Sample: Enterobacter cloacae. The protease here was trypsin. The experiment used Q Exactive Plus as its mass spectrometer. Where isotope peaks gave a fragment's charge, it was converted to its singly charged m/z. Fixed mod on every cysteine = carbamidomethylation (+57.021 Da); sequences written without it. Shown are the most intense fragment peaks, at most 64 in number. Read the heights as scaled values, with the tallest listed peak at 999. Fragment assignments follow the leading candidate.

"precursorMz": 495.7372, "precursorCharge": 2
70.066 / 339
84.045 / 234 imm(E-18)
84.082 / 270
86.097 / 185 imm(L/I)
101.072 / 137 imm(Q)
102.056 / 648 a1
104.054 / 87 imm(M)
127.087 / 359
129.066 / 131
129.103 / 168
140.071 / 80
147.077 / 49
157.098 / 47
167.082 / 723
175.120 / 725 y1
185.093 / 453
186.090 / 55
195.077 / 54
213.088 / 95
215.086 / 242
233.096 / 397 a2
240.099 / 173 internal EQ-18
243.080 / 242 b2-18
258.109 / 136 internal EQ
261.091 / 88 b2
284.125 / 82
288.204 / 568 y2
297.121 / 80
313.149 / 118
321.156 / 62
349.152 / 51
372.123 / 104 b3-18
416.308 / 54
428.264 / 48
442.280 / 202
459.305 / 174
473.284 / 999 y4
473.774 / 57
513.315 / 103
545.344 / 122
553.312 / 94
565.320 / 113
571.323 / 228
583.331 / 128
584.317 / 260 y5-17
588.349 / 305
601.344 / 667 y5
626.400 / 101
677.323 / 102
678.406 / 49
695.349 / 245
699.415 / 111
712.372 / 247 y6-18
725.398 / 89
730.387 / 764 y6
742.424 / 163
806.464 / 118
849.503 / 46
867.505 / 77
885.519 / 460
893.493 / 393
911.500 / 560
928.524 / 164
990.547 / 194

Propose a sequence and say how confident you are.
EMEQGQIR (confidence 0.99)